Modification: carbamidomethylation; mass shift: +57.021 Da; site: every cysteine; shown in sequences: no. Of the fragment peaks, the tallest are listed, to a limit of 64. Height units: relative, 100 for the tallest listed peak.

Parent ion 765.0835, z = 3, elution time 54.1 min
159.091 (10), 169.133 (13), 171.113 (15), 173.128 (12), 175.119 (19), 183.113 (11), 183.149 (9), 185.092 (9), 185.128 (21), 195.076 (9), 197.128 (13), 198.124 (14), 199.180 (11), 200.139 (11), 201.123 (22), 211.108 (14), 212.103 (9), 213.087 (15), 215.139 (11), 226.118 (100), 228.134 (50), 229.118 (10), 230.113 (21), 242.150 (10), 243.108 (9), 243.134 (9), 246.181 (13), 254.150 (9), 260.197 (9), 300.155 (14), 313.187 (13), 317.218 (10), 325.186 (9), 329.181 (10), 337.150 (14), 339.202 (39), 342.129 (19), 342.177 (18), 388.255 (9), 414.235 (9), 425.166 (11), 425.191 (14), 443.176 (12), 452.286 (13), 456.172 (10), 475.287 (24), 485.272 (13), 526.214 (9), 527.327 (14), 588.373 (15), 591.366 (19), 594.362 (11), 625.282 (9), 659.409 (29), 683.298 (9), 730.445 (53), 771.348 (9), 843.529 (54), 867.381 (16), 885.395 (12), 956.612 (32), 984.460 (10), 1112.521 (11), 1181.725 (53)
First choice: VQNPDETTVQPQIIAAISAAVK - 0.99
Mods: none
Calculated mass: 2292.2325 Da
Error: -1.7 ppm
Matched intensity: 77%
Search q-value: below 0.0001
Protein: Probable oxaloacetate decarboxylase gamma chain (oadG, B6EGA8)
Species: Aliivibrio salmonicida
Order taken from the database: V1-Q2, P4-E6, P11-Q12, V21-K22
Annotation:
171.11 → internal AV
173.13 → internal TV-CO
183.11 → internal TV-H2O
185.09 → internal PD-CO
185.13 → internal IA
198.12 → internal QP-CO
200.14 → a2+
201.12 → internal TV
211.11 → b2-NH3+
212.10 → internal NP
213.09 → internal PD
226.12 → internal QP
228.13 → b2+
230.11 → internal SAA
242.15 → internal QI
243.11 → internal QN
246.18 → y2+
317.22 → y3+
325.19 → internal VQP
329.18 → internal TVQ
339.20 → internal PQI
342.13 → internal PDE
342.18 → b3+
388.26 → y4+
443.18 → internal PDET
452.29 → internal PQII
456.17 → internal NPDE
475.29 → y5+
588.37 → y6+
591.37 → y12++
594.36 → internal PQIIAA
659.41 → y7+
683.30 → b6+
730.45 → y8+
843.53 → y9+
867.38 → b8-H2O+
885.40 → b8+
956.61 → y10+
984.46 → b9+
1112.52 → b10+
1181.73 → y12+

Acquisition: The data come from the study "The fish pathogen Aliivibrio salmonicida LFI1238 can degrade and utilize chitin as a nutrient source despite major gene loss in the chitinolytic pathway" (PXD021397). organism=Aliivibrio salmonicida LFI1238. Sample details: strain: LFI1238; medium: minimal medium with 1% beta-chitin as sole carbon source; time: mid-exponential phase. Protein digestion was performed with trypsin. For these measurements the instrument was Q Exactive and fragmentation was done by HCD.